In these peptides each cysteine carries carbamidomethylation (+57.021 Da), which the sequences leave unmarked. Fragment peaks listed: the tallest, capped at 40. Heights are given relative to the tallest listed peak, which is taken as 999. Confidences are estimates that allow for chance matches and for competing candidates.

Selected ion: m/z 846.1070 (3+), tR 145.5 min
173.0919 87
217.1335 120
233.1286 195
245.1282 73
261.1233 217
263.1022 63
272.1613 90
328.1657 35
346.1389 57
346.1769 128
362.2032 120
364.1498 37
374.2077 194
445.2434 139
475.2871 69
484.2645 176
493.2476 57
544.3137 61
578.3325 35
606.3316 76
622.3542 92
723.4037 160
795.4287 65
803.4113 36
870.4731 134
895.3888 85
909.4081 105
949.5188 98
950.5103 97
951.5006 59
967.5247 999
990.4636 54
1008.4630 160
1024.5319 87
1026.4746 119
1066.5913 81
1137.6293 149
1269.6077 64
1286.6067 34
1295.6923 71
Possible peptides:
#1 FDTEYGLTVPYLAVPFTFLNTK [0.99]
Modified residues: none
Formula: C123H178N24O34
Calculated mass: 2535.2937 Da
Precursor error: +2.1 ppm
Bonds covered: 11 of 21
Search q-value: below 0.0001
Protein's organism: Bdellovibrio bacteriovorus
Observed mass: 2535.299 Da
Residues whose order the peaks leave open: F1-D2, E4-V9, P10-L12, N20-K22
Labelled peaks: 967.5247 = y8, 261.1233 = int PY, 233.1286 = int PY-CO, 374.2077 = int PYL, 484.2645 = y8++, 1008.4630 = b9-H2O, 723.4037 = y6, 1137.6293 = y10, 445.2434 = int PYLA, 870.4731 = y7, 346.1769 = int PFT, 217.1335 = int PF-CO, 362.2032 = y3, 1026.4746 = b9, 949.5188 = y8-H2O, 622.3542 = y5, 272.1613 = int GLT, 173.0919 = y3-NH3++, 1066.5913 = y9, 606.3316 = int PFTFL, 245.1282 = int PF, 475.2871 = y4, 263.1022 = b2, 544.3137 = int PYLAV, 493.2476 = int PFTF, 346.1389 = b3-H2O, 364.1498 = b3, 328.1657 = int PFT-H2O

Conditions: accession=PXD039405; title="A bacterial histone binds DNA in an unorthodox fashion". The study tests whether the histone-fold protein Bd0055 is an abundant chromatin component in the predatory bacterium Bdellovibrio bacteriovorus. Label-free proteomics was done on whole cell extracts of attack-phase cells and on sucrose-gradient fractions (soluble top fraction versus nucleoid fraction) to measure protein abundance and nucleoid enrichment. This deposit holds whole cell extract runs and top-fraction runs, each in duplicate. Experimental condition: organism: Bdellovibrio bacteriovorus; material: cells; extract: whole cell extract; method: Q Exactive, HCD, 120 min gradient. The digesting enzyme was trypsin. Fragmentation by HCD.